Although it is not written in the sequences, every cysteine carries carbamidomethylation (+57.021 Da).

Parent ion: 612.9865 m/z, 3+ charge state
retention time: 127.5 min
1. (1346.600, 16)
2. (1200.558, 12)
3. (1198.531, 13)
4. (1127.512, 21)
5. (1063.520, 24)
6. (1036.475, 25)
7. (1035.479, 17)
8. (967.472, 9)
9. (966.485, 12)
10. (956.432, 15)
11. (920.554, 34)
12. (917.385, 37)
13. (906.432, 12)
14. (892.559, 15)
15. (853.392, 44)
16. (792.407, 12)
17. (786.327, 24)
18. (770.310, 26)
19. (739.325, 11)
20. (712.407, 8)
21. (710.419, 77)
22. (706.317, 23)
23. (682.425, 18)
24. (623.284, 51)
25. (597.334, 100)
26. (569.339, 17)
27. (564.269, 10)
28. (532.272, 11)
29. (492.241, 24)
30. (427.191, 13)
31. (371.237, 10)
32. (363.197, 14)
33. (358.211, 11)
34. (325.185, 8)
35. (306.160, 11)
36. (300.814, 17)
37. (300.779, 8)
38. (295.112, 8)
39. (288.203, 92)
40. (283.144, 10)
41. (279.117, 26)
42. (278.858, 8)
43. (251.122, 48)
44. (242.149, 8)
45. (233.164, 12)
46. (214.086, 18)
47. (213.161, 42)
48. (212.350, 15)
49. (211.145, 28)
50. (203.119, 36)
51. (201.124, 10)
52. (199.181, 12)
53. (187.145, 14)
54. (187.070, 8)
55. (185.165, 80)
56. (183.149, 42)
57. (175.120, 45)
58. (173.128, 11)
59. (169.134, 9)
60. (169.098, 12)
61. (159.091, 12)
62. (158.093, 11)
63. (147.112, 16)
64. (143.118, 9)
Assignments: 175.120 = y1 +R, 363.197 = y3 +TS, 492.241 = y4 +E, 623.284 = y5 +M, 770.310 = y6 +M[+15.9949], 917.385 = y7 +F, 1127.512 = y9 +PL, 564.269 = y9++, 371.237 = b3 +TRL, 597.334 = b5 +PE, 710.419 = b6 +I, 920.554 = b8 +PL, 158.093 = y1-NH3, 706.317 = y6-CH4SO, 1063.520 = y9-CH4SO, 569.339 = a5, 682.425 = a6, 892.559 = a8, 358.211 = int(PLF)
Best candidate: TRLPEIPLFM[+15.9949]METSR
Match confidence: 0.95
Other possibilities: none close
Mods: oxidation on M10; Chemical formula: C80H133N21O24S2; Monoisotopic mass: 1835.9274 Da; Precursor mass error: +5.6 ppm; Bonds covered: 9 of 14; Protein: Dehydrogenase/reductase SDR family member 7-like (LOC120093108, M0R4N4); Position in protein: 252-266; Organism: Rattus norvegicus
Another precursor seems to contribute: VLFMFYEDMKEDIR, 3+, precursor 612.63. Ions: 213.161 = b2, 288.203 = y2, 532.272 = y4, 906.432 = y7, 1035.479 = y8, 1198.531 = y9

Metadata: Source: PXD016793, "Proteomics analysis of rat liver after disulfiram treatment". Species: Rattus norvegicus. Recorded for this sample: strain: Sprague-Dawley; material: liver; treatment: none (standard diet alone); dose: 0 mg/kg body weight; medium: standard diet; time: 12 weeks. Digestion of the proteins employed trypsin. The instrument was Q Exactive, and the fragmentation method was HCD.